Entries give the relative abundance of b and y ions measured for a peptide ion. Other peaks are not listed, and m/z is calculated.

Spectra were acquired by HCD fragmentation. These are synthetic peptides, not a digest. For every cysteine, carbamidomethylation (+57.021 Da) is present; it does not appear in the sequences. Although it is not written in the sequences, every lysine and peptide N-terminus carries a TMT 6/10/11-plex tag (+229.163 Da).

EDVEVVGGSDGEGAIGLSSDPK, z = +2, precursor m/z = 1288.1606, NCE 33
359.213 : 3.0% (b1); 376.276 : 3.0% (y1); 473.328 : 100.0% (y2);
474.240 : 12.0% (b2); 573.308 : 4.0% (b3); 588.355 : 3.0% (y3);
675.387 : 2.0% (y4); 702.351 : 15.0% (b4); 762.419 : 4.0% (y5);
801.419 : 18.0% (b5); 875.504 : 1.0% (y6); 900.488 : 16.0% (b6);
932.525 : 8.0% (y7); 957.509 : 4.0% (b7); 1014.531 : 2.0% (b8);
1045.609 : 3.0% (y8); 1173.668 : 3.0% (y10); 1216.589 : 11.0% (b10);
1359.732 : 6.0% (y12); 1402.654 : 3.0% (b12); 1530.712 : 3.0% (b14);
1643.796 : 2.0% (b15); 1675.834 : 3.0% (y16)

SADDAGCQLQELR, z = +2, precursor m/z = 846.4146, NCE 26
175.119 : 18.0% (y1); 288.203 : 34.0% (y2); 317.202 : 4.0% (b1);
388.239 : 5.0% (b2); 503.266 : 67.0% (b3); 545.304 : 3.0% (y4);
618.293 : 100.0% (b4); 689.330 : 5.0% (b5); 746.352 : 10.0% (b6);
786.447 : 5.0% (y6); 1003.499 : 5.0% (y8); 1034.441 : 10.0% (b8);
1074.536 : 89.0% (y9); 1147.525 : 6.0% (b9); 1189.563 : 64.0% (y10);
1275.584 : 5.0% (b10); 1304.590 : 11.0% (y11); 1375.627 : 4.0% (y12);
1404.626 : 30.0% (b11); 1517.710 : 15.0% (b12)

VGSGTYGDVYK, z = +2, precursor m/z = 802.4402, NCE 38
329.239 : 82.0% (b1); 376.276 : 100.0% (y1); 386.260 : 36.0% (b2);
473.292 : 26.0% (b3); 530.314 : 21.0% (b4); 539.339 : 65.0% (y2);
631.361 : 31.0% (b5); 638.407 : 79.0% (y3); 753.434 : 10.0% (y4);
794.425 : 17.0% (b6); 810.456 : 25.0% (y5); 851.446 : 8.0% (b7);
966.473 : 83.0% (b8); 973.519 : 14.0% (y6); 1065.541 : 16.0% (b9);
1074.567 : 6.0% (y7); 1131.588 : 8.0% (y8); 1218.620 : 5.0% (y9);
1228.605 : 8.0% (b10); 1275.642 : 21.0% (y10)

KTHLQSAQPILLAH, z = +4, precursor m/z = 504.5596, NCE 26
156.077 : 38.9% (y1); 227.114 : 18.5% (y2); 332.213 : 62.9% (y6^2+);
340.198 : 13.0% (y3); 356.231 : 35.2% (b5^3+); 385.241 : 37.0% (b6^3+);
408.920 : 37.0% (b7^3+); 413.271 : 20.4% (b3^2+); 451.607 : 100.0% (b8^3+);
453.282 : 31.5% (y4); 469.813 : 29.6% (b4^2+); 483.957 : 5.6% (b9^3+);
521.652 : 3.7% (b10^3+); 533.842 : 25.9% (b5^2+); 566.366 : 13.0% (y5);
577.358 : 16.7% (b6^2+); 612.877 : 96.3% (b7^2+); 663.419 : 100.0% (y6);
676.906 : 90.7% (b8^2+); 781.975 : 3.7% (b10^2+); 791.477 : 3.7% (y7);
949.547 : 3.7% (y9)

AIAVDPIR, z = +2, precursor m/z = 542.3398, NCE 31
175.119 : 12.0% (y1); 301.207 : 6.0% (b1); 385.256 : 100.0% (y3);
414.291 : 5.0% (b2); 485.328 : 5.0% (b3); 584.397 : 5.0% (b4);
670.388 : 2.0% (y6); 699.424 : 92.0% (b5); 783.472 : 3.0% (y7);
796.477 : 2.0% (b6); 909.561 : 3.0% (b7)

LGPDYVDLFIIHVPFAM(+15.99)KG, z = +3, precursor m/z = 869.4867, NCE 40
343.254 : 9.9% (b1); 400.276 : 8.8% (b2); 433.297 : 11.0% (y2);
448.249 : 2.2% (y6^2+); 580.333 : 3.3% (y3); 612.355 : 38.5% (b4);
651.370 : 4.4% (y4); 775.419 : 30.8% (b5); 798.438 : 2.2% (y5);
874.487 : 12.1% (b6); 895.491 : 27.5% (y6); 989.514 : 100.0% (b7);
994.559 : 3.3% (y7); 1102.598 : 50.5% (b8); 1249.667 : 50.5% (b9);
1362.751 : 23.1% (b10); 1475.835 : 8.8% (b11)

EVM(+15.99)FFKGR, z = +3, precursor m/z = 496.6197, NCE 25
175.119 : 100.0% (y1); 232.140 : 17.8% (y2); 295.203 : 24.4% (y3^2+);
359.213 : 87.8% (b1); 368.737 : 30.0% (y4^2+); 442.271 : 58.9% (y5^2+);
458.281 : 71.1% (b2); 565.323 : 52.2% (y7^2+); 605.317 : 47.8% (b3);
628.859 : 98.9% (b6^2+); 657.370 : 98.9% (b7^2+); 752.385 : 50.0% (b4)

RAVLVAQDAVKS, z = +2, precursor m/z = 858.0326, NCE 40
386.271 : 37.0% (b1); 457.308 : 7.0% (b2); 463.308 : 51.0% (y2);
541.830 : 20.0% (b8^2+); 556.377 : 7.0% (b3); 562.376 : 13.0% (y3);
577.348 : 10.0% (b9^2+); 633.413 : 50.0% (y4); 669.461 : 14.0% (b4);
748.440 : 9.0% (y5); 768.529 : 8.0% (b5); 805.511 : 15.0% (b11^2+);
839.566 : 6.0% (b6); 876.499 : 5.0% (y6); 947.536 : 15.0% (y7);
967.625 : 10.0% (b7); 1046.604 : 6.0% (y8); 1082.652 : 100.0% (b8);
1153.689 : 8.0% (b9); 1159.688 : 8.0% (y9); 1252.757 : 10.0% (b10);
1329.794 : 6.0% (y11)

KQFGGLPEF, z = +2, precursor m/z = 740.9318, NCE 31
295.129 : 4.0% (y2); 392.182 : 52.0% (y3); 460.292 : 5.0% (b4^2+);
488.803 : 37.0% (b5^2+); 505.266 : 2.0% (y4); 545.345 : 100.0% (b6^2+);
587.428 : 6.0% (b1); 593.871 : 7.0% (b7^2+); 658.392 : 64.0% (b8^2+);
715.487 : 5.0% (b2); 862.555 : 5.0% (b3); 919.577 : 5.0% (b4);
976.598 : 33.0% (b5); 1089.682 : 85.0% (b6); 1315.777 : 1.0% (b8)

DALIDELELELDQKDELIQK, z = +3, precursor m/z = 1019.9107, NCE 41
345.197 : 75.0% (b1); 376.276 : 53.0% (y1); 416.234 : 96.0% (b2);
504.334 : 43.0% (y2); 529.318 : 100.0% (b3); 617.418 : 21.0% (y3);
642.402 : 37.0% (b4); 666.419 : 3.0% (y7^2+); 730.502 : 16.0% (y4);
757.429 : 80.0% (b5); 844.503 : 7.0% (y10^2+); 859.545 : 17.0% (y5);
886.472 : 48.0% (b6); 974.572 : 11.0% (y6); 999.556 : 20.0% (b7);
1100.094 : 4.0% (b15^2+); 1128.599 : 24.0% (b8); 1164.615 : 4.0% (b16^2+);
1241.683 : 6.0% (b9); 1370.725 : 7.0% (b10); 1598.836 : 5.0% (b12)

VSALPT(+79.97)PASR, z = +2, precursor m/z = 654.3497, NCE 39
175.119 : 35.0% (y1); 262.151 : 19.0% (y2); 329.239 : 33.0% (b1);
333.188 : 3.0% (y3); 416.271 : 26.0% (b2); 430.241 : 100.0% (y4);
487.308 : 71.0% (b3); 600.392 : 81.0% (b4); 697.445 : 2.0% (b5)